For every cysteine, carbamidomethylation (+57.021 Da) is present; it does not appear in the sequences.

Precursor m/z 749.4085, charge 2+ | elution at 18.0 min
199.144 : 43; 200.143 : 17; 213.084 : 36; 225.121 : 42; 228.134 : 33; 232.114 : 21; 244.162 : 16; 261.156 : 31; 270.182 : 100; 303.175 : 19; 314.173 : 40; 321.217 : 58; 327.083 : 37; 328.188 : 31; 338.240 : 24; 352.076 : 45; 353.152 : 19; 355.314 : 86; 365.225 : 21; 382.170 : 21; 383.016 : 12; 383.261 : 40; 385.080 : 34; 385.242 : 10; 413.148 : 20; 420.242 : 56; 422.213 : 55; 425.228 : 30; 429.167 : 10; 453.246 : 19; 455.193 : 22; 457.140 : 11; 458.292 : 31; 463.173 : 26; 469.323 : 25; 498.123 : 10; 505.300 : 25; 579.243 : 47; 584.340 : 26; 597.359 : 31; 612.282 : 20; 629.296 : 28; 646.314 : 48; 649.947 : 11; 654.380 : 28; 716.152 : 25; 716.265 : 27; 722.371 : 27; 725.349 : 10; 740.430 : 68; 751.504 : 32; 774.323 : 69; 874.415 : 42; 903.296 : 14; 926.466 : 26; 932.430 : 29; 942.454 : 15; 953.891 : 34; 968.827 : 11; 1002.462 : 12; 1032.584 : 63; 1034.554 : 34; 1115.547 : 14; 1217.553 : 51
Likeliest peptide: VVAIIAEGVPESDAK
Estimated probability: 90%
Runners-up: none found
Modified residues: none
Molecular formula: C66H112N16O23
Precursor error: -4.1 ppm
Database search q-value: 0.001
Neutral mass: 1496.802 Da
Stretches of unproven order: A6-V9, P10-K15
Identified fragments:
199.144 : 43 (b2); 200.143 : 17 (n/a); 213.084 : 36 (n/a); 225.121 : 42 (n/a); 228.134 : 33 (n/a); 232.114 : 21 (n/a); 244.162 : 16 (n/a); 261.156 : 31 (n/a); 270.182 : 100 (b3); 303.175 : 19 (n/a); 314.173 : 40 (n/a); 321.217 : 58 (n/a); 327.083 : 37 (n/a); 328.188 : 31 (n/a); 338.240 : 24 (n/a); 352.076 : 45 (n/a); 353.152 : 19 (n/a); 355.314 : 86 (n/a); 365.225 : 21 (n/a); 382.170 : 21 (n/a); 383.016 : 12 (n/a); 383.261 : 40 (b4); 385.080 : 34 (n/a); 385.242 : 10 (n/a); 413.148 : 20 (n/a); 420.242 : 56 (n/a); 422.213 : 55 (n/a); 425.228 : 30 (n/a); 429.167 : 10 (n/a); 453.246 : 19 (n/a); 455.193 : 22 (n/a); 457.140 : 11 (n/a); 458.292 : 31 (n/a); 463.173 : 26 (n/a); 469.323 : 25 (n/a); 498.123 : 10 (n/a); 505.300 : 25 (n/a); 579.243 : 47 (n/a); 584.340 : 26 (n/a); 597.359 : 31 (n/a); 612.282 : 20 (n/a); 629.296 : 28 (n/a); 646.314 : 48 (y6); 649.947 : 11 (n/a); 654.380 : 28 (n/a); 716.152 : 25 (n/a); 716.265 : 27 (n/a); 722.371 : 27 (n/a); 725.349 : 10 (n/a); 740.430 : 68 (n/a); 751.504 : 32 (n/a); 774.323 : 69 (n/a); 874.415 : 42 (n/a); 903.296 : 14 (n/a); 926.466 : 26 (n/a); 932.430 : 29 (n/a); 942.454 : 15 (n/a); 953.891 : 34 (n/a); 968.827 : 11 (n/a); 1002.462 : 12 (y10); 1032.584 : 63 (n/a); 1034.554 : 34 (n/a); 1115.547 : 14 (y11); 1217.553 : 51 (n/a)

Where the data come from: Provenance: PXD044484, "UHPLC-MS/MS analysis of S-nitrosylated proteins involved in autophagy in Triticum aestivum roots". The sample was prepared from Triticum aestivum. The sample: strain: Kazanskaya Yubileinaya; material: root tips; extract: water-soluble proteins, in-gel trypsin digest of excised gel band. Digestion protease: trypsin. The experiment used timsTOF Pro 2 as its mass spectrometer.